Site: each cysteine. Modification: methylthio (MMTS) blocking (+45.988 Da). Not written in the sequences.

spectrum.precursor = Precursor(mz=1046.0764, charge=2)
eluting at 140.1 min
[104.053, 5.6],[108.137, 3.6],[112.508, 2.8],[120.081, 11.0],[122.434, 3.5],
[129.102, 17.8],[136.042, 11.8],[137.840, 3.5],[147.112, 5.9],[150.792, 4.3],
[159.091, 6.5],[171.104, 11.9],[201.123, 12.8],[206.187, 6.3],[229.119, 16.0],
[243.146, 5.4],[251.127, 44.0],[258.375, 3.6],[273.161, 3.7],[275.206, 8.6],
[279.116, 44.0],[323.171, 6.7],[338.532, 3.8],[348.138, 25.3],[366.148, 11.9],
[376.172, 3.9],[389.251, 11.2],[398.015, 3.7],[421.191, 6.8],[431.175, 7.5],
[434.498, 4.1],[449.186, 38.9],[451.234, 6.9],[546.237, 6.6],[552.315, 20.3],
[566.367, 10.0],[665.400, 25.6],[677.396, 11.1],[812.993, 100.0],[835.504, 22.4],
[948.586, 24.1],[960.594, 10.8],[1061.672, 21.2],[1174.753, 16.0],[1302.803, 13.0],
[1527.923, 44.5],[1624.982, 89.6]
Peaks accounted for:
104.05: Imm-M
120.08: Imm-F
129.10: y1-H2O
147.11: y1
243.15: internal-NK
275.21: y2
279.12: b2
323.17: internal-PPQ
348.14: b3-H2O
366.15: b3
389.25: y3
449.19: b4-H2O
451.23: internal-PPQQ
546.24: b5-H2O
552.32: y4
665.40: y5
677.40: internal-PPQQLI
812.99: y14++
835.50: y7
948.59: y8
1061.67: y9
1174.75: y10
1302.80: y11
1527.92: y13
1624.98: y14
Peptide call: MFSTPPQQLILGIIYNKK [0.90]
Neutral mass: 2090.138 Da
Stretches of unproven order: M1-F2, P6-Q7, G12-I13

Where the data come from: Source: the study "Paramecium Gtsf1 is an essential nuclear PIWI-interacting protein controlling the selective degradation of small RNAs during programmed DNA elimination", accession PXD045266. In terms of species, the sample is from Paramecium triaurelia. Experimental condition: strain: 51; material: whole cells; time: about 1.5 h before onset of autogamy; extract: anti-FLAG immunoprecipitation. Digest: trypsin. Note that the instrument was LTQ Orbitrap Elite.